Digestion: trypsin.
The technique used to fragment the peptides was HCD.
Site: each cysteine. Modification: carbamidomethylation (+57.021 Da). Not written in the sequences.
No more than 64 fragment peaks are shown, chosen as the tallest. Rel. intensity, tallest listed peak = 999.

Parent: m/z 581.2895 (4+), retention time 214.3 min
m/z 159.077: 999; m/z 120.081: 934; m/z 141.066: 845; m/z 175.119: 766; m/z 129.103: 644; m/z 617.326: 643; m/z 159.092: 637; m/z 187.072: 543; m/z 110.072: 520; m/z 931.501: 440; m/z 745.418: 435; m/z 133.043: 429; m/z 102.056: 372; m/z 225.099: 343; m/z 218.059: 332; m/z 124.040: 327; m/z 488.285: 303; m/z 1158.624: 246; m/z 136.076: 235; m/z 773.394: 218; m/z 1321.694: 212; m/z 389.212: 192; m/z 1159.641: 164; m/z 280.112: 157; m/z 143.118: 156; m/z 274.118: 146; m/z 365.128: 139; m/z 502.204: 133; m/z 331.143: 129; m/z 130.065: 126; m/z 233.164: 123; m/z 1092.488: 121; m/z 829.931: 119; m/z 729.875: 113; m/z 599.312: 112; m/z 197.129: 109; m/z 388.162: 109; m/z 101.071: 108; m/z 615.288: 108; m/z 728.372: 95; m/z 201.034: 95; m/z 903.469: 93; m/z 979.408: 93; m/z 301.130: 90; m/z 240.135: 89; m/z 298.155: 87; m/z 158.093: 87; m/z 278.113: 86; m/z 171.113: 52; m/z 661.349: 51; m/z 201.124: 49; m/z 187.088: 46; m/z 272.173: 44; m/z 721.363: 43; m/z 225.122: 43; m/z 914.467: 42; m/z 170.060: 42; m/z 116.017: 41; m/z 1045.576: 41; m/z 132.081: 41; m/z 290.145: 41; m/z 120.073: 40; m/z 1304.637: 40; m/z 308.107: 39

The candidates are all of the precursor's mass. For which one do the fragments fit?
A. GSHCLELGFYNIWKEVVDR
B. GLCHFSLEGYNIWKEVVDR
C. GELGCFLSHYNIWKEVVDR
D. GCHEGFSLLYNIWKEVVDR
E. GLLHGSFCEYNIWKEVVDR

It's C: GELGCFLSHYNIWKEVVDR. The counts of b and y ions that match are 10 for A, 12 for B, 15 for C, 11 for D and 11 for E.

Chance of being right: 0.99
Fragment matches:
m/z 102.056: immonium E
m/z 110.072: immonium H
m/z 120.081: immonium F
m/z 133.043: immonium C(cam)
m/z 136.076: immonium Y
m/z 143.118: int LG-CO
m/z 158.093: y1-NH3
m/z 159.077: a2
m/z 159.092: immonium W
m/z 171.113: int LG
m/z 175.119: y1
m/z 187.072: b2
m/z 201.124: int LS
m/z 218.059: int GC
m/z 225.099: int SH
m/z 278.113: int YN
m/z 280.112: int CF-CO
m/z 290.145: y2
m/z 301.130: int HY
m/z 308.107: int CF
m/z 331.143: int LGC
m/z 365.128: int GCF
m/z 388.162: int SHY
m/z 389.212: y3
m/z 488.285: y4
m/z 502.204: int SHYN
m/z 599.312: y5-H2O
m/z 617.326: y5
m/z 661.349: y10++
m/z 721.363: y11-NH3++
m/z 729.875: y11++
m/z 745.418: y6
m/z 773.394: y12++
m/z 829.931: y13++
m/z 903.469: y14++
m/z 914.467: y7-NH3
m/z 931.501: y7
m/z 1158.624: y9
m/z 1321.694: y10